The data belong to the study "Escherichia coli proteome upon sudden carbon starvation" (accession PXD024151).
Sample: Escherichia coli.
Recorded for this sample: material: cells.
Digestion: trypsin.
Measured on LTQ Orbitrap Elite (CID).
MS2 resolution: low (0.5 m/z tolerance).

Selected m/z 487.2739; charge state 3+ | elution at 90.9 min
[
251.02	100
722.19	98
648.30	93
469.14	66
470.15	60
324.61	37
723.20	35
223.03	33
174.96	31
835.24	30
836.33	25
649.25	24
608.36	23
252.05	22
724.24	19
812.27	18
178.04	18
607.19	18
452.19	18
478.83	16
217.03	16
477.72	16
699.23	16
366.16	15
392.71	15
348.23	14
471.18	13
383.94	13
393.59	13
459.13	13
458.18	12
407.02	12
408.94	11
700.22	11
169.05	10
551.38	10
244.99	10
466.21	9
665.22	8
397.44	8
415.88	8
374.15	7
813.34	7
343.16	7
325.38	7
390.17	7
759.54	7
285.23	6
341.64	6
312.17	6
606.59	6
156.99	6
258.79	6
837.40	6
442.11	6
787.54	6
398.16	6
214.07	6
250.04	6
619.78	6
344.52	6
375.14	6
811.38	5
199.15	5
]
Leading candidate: MLKPDNLPVTFGK
Probability: 0.98
Lower-ranked matches: nothing close
Modified residues: none
Monoisotopic mass: 1458.7905 Da
Mass error: +6.4 ppm
Protein match: ADP-ribose pyrophosphatase (nudF, P83843)
Measured neutral mass: 1458.800 Da
Peak annotations: 452.19 y4; 648.30 y6; 324.61 y6++; 608.36 y11++; 244.99 b2; 699.23 b6; 812.27 b7; 619.78 b11-H2O++; 217.03 a2; 649.25 y6 M+1; 813.34 b7 M+1